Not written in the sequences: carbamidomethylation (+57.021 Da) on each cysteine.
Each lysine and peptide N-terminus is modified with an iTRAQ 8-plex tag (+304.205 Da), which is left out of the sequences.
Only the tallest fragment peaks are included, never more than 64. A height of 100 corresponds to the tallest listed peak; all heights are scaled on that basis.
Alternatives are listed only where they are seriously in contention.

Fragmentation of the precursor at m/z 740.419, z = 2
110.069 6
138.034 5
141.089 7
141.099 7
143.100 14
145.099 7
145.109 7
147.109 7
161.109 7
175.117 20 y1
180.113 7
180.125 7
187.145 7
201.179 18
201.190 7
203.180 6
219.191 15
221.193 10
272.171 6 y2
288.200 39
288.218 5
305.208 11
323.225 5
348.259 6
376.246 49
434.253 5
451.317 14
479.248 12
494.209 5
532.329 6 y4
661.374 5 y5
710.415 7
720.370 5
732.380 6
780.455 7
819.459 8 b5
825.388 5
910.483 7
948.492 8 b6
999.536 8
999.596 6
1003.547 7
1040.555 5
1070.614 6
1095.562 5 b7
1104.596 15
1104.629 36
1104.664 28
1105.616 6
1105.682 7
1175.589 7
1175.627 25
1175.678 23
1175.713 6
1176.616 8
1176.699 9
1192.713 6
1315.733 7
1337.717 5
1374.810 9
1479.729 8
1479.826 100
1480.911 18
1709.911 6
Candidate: GSIQEEFLPR
Confidence in the match: 90%
Chemical formula: C59[13C]7H106N17[15N]O20
Calculated monoisotopic mass: 1478.8036 Da
Intensity explained: 8%
Backbone bonds with an ion: 5 of 9
Taxon: Arachis hypogaea
Precursor neutral mass: 1478.823 Da
Order taken from the database: G1-E5

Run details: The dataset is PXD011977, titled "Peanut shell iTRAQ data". Sample: Arachis hypogaea. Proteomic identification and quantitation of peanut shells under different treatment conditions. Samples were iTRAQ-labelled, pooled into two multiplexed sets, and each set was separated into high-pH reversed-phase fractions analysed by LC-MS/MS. Sample details: run type: fraction series; material: shell; extract: high-pH reversed-phase peptide fraction; itraq channels: mixed treatment conditions. Protease for the digest: trypsin. Run on TripleTOF 5600.